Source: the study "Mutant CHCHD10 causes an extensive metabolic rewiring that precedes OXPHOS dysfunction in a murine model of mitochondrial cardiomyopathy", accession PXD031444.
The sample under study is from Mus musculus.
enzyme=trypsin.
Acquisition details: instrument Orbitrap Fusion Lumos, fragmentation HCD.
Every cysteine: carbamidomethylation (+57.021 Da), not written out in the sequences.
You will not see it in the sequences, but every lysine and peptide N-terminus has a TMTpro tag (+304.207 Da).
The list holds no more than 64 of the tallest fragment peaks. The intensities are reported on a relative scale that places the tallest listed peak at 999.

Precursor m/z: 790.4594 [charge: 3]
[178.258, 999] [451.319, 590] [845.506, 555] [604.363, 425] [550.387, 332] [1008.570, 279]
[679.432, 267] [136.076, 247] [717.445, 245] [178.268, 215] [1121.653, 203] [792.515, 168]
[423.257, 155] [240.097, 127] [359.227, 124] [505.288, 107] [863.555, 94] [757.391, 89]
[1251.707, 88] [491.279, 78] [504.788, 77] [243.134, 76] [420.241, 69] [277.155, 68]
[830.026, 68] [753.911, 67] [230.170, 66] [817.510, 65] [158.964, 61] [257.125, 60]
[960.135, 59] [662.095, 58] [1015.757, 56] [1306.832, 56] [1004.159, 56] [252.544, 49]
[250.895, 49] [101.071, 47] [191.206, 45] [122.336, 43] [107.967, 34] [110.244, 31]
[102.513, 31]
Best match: DALLQYLEQQALEVK
Chance of being right: 0.99
PTMs: only the fixed ones | Chemical formula: C95[13C]14H179N21[15N]4O32 | Calculated mass: 2368.3499 Da | Mass error: +2.7 ppm | Matched intensity: 58% | Protein's organism: Mus musculus | Precursor neutral mass: 2368.356 Da
Fragment matches: {"101.071": "Imm-Q", "136.076": "Imm-Y", "243.134": "int LE", "257.125": "int QQ", "277.155": "int YL", "420.241": "b1+", "451.319": "y1+", "491.279": "b2+", "550.387": "y2+", "604.363": "b3+", "679.432": "y3+", "717.445": "b4+", "792.515": "y4+", "817.510": "a5+", "845.506": "b5+", "863.555": "y5+", "1008.570": "b6+", "1121.653": "b7+"}